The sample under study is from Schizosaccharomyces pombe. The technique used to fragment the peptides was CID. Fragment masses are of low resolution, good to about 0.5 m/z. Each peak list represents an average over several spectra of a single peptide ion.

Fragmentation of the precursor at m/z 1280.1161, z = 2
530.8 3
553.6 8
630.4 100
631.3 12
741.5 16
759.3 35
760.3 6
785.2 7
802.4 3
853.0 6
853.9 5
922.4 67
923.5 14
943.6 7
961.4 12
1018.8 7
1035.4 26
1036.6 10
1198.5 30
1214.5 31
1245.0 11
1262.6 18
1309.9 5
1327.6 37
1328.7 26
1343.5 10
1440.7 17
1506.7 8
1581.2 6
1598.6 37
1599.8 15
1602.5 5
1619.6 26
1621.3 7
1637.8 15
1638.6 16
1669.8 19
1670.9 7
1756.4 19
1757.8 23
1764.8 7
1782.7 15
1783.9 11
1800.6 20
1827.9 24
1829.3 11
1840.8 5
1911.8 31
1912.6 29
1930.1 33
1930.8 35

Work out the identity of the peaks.
630.4 is y5, 759.3 is y6, 922.4 is y7, 1035.4 is y8, 1198.5 is y9, 1327.6 is y10, 1440.7 is y11, 1598.6 is y13, 1669.8 is y14, 1827.9 is y16, 961.4 is b10, 1637.8 is b16, 1930.1 is b18, 785.2 is b8-H2O, 943.6 is b10-H2O, 1343.5 is b14-H2O, 1506.7 is b15-H2O, 1782.7 is b17-H2O, 1911.8 is b18-H2O, 1214.5 is b13-H2O or y22-H2O^2, 631.3 is y5 M+1, 760.3 is y6 M+1, 923.5 is y7 M+1, 1036.6 is y8 M+1, 1328.7 is y10 M+1, 1670.9 is y14 M+1

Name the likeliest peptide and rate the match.
* LGELVGYASAGTIEYLYEPENDR, 0.99

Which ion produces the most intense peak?
The ion observed at m/z 630.4 is y5. It represents the last 5 residues (PENDR), charge 1+.

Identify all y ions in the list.
y5, y6, y7, y8, y9, y10, y11, y13, y14 and y16.

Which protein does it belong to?
Acetyl-CoA carboxylase (cut6, P78820), residues 362 to 384.